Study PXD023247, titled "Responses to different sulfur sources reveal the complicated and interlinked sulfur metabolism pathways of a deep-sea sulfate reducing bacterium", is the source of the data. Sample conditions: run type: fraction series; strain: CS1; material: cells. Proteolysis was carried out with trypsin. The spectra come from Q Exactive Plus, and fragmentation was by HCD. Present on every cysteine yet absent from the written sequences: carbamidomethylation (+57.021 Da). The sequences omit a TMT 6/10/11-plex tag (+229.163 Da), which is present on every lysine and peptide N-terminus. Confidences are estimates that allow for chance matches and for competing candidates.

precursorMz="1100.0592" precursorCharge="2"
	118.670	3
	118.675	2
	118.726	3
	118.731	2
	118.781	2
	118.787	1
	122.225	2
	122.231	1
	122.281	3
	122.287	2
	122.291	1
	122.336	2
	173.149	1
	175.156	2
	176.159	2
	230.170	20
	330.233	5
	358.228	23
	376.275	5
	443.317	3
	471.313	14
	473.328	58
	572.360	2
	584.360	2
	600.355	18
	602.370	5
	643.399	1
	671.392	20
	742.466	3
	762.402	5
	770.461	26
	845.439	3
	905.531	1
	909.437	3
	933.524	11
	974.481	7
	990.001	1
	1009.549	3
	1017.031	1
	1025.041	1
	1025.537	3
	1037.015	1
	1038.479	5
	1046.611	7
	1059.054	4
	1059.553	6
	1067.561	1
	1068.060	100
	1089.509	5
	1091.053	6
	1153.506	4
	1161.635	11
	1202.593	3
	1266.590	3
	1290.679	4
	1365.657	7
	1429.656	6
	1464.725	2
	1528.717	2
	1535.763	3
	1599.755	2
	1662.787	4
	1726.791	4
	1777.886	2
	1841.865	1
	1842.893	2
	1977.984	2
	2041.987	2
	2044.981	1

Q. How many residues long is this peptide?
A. 14 residues long.

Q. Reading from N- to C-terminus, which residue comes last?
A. Lysine, i.e. K.

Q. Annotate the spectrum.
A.
ion	m/z
y1 +K	376.275
y2 +P	473.328
y3 +E	602.370
y4 +C	762.402
y5 +M(ox)	909.437
y6 +E	1038.479
y7 +D	1153.506
y8 +L	1266.590
y9 +Y	1429.656
y10 +V	1528.717
y11 +A	1599.755
b1 +Q	358.228
b2 +I	471.313
b3 +E	600.355
b4 +A	671.392
b5 +V	770.461
b6 +Y	933.524
b7 +L	1046.611
b8 +D	1161.635
b9 +E	1290.679
b12 +M(ox)CE	1726.791
y3-H2O	584.360
y5-CH4SO	845.439
y6-CH4SO	974.481
y7-CH4SO	1089.509
y8-CH4SO	1202.593
y9-CH4SO	1365.657
y10-CH4SO	1464.725
y11-CH4SO	1535.763
y13-CH4SO	1777.886
b12-CH4SO	1662.787
a1	330.233
a2	443.317
a3	572.360
a4	643.399
a5	742.466
a6	905.531
parent-CH4SO^2	1068.060
parent-H2O^2	1091.053
whole tag	230.170

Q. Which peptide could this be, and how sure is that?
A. QIEAVYLDEM(ox)CEPK
ID confidence: almost certain, 99%

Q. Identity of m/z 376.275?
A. The peak at m/z 376.275 comes from y1, that is, the last residue (K), charge 1+.

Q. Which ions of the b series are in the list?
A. b1, b2, b3, b4, b5, b6, b7, b8, b9 and b12.

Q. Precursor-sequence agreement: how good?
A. Calculated m/z: 1100.0575; error: +1.5 ppm.